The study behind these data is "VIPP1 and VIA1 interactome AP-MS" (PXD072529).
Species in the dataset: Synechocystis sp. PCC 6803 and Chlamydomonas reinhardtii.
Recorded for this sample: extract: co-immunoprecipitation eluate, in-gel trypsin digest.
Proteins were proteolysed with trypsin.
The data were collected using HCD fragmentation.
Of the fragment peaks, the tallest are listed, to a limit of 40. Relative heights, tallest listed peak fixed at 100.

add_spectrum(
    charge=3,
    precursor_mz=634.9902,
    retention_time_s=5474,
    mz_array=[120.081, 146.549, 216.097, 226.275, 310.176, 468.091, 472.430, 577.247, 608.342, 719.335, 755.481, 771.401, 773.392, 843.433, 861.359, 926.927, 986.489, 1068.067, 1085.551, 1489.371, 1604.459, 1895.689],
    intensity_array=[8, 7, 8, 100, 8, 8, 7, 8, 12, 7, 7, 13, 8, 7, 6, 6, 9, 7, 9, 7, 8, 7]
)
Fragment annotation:
y2 +YK	310.18
y6	608.34
y7 +Y	771.40
y9 +SQ	986.49
y10 +V	1085.55
b7	719.34
Imm-F	120.08
Candidates:
* FADIGNTVVSQYAGGIYK: very likely
Modifications: none | Molecular formula: C87H131N21O27 | Backbone bonds with an ion: 6 of 17 | Source protein: Uridine 5'-monophosphate synthase (CHLRE_01g048950v5, A0A2K3E7W9) | Position in protein: 346-363 | Protein's organism: Chlamydomonas reinhardtii | Order not fixed by the main ion series: F1-T7, S10-Q11, A13-I16, Y17-K18